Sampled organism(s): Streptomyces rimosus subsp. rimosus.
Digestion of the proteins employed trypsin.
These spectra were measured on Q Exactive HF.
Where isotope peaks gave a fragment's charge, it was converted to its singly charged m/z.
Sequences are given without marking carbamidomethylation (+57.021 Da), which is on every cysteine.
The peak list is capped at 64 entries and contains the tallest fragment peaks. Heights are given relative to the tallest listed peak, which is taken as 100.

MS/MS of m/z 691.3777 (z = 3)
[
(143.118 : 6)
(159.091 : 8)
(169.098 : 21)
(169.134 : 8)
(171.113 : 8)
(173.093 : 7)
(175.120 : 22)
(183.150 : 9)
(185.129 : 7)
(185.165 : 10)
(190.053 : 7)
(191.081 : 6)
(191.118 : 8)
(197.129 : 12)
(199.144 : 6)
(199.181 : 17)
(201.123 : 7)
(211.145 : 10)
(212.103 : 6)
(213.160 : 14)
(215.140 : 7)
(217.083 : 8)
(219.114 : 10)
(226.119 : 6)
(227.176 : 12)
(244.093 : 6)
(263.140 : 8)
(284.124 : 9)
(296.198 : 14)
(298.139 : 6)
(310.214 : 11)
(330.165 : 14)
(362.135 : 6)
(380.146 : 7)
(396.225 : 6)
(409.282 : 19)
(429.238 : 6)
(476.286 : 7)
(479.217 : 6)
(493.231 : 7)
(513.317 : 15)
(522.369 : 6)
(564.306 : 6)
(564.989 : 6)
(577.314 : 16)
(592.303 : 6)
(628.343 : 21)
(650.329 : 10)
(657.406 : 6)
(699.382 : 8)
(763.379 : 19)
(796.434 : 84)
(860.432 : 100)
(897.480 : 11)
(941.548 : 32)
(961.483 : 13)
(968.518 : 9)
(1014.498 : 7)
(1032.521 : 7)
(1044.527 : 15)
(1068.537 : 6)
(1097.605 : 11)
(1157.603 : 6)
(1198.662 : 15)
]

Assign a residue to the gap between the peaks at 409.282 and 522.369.
A difference of 113.087 is observed; it matches leucine or isoleucine (L/I), residue mass 113.084.

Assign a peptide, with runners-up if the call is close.
LPVVLFSAGGVATPADAALM[Oxidation]R
Confidence: almost certain

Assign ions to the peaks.
175.12: y1+
183.15: a2+
211.15: b2+
284.12: int(PAD)
296.20: int(PVV)
310.21: b3+
409.28: b4+
513.32: y5-CH4SO+
522.37: b5+
577.31: y5+
628.34: y6-CH4SO+
650.33: y14-NH3++
699.38: y7-CH4SO+
763.38: y7+
796.43: y8-CH4SO+
860.43: y8+
897.48: y9-CH4SO+
941.55: b10+
961.48: y9+
968.52: y10-CH4SO+
1014.50: y10-H2O+
1032.52: y10+

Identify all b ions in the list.
b2, b3, b4, b5 and b10.

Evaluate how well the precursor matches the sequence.
Against the calculated m/z of 691.3785, the error is -1.1 ppm.